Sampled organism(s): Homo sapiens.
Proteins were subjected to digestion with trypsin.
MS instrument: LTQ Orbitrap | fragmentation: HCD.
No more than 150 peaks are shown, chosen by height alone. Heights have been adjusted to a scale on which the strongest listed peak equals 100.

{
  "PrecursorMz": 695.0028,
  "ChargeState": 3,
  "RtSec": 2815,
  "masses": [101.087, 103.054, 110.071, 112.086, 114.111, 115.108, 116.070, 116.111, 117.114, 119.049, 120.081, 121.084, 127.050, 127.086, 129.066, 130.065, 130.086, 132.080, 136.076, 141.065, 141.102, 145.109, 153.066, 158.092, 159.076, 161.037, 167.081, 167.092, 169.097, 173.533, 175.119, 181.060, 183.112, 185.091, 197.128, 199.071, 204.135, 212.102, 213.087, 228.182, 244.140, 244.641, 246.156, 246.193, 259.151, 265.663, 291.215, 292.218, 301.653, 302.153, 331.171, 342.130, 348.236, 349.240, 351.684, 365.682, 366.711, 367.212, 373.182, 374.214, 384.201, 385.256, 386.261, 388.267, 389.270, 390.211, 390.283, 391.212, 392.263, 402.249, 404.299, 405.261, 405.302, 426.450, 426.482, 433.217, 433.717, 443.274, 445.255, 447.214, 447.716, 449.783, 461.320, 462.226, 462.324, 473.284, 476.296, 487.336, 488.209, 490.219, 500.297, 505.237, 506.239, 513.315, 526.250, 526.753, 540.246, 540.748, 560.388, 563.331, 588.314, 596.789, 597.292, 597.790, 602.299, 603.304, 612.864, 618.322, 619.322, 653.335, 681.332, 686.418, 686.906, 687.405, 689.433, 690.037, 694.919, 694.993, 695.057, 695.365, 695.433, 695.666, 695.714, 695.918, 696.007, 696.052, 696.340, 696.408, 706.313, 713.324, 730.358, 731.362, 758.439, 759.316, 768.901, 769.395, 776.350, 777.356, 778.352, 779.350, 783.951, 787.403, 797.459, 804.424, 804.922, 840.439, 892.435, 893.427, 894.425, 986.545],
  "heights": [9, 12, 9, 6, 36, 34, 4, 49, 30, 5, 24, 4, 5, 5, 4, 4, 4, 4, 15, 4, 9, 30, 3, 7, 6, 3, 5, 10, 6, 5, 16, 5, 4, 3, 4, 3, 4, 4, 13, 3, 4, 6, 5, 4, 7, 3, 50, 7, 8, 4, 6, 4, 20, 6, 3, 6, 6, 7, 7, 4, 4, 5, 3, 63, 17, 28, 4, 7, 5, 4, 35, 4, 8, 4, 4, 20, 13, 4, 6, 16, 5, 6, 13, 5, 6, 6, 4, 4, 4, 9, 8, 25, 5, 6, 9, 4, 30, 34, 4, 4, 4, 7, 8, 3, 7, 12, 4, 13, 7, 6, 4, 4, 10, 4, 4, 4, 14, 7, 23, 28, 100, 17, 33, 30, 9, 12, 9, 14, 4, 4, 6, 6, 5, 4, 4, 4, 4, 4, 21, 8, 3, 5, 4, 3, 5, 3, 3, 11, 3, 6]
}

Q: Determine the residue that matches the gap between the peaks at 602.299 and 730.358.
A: A difference of 128.059 is observed; it matches glutamine (Q), residue mass 128.059.

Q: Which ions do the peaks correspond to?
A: 116.111 -> reporter, 114.111 -> reporter, 115.108 -> reporter, 540.748 -> b7++ M+1, 117.114 -> reporter, 540.246 -> b7++, 145.109 -> tag ion, 390.211 -> y3, 505.237 -> y4, 778.352 -> y6, 447.214 -> b6++, 175.119 -> y1, 136.076 -> imm Y, 618.322 -> y5, 893.427 -> b6, 301.653 -> b4++, 597.292 -> b8++ M+1, 779.350 -> y6 M+1, 391.212 -> y3 M+1, 373.182 -> y3-NH3, 596.789 -> b8++, 158.092 -> y1-NH3, 619.322 -> y5 M+1, 602.299 -> b4, 331.171 -> b2, 653.335 -> b9++, 112.086 -> imm R-NH3, 365.682 -> b5++, 730.358 -> b5, 506.239 -> y4 M+1, 447.716 -> b6++ M+1, 488.209 -> y4-NH3, 302.153 -> b4++ M+1, 244.140 -> b3++, 713.324 -> b5-NH3, 894.425 -> b6 M+1, 597.790 -> b8++ M+2

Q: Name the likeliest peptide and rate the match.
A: (itraq4)-ADRDQYE(cam)LLC(cam)LDNTR (90%)

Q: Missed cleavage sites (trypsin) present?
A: The enzyme failed to cut after R3, giving a count of 1.

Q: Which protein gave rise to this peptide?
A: Serotransferrin (TF, P02787), residues 237 to 251.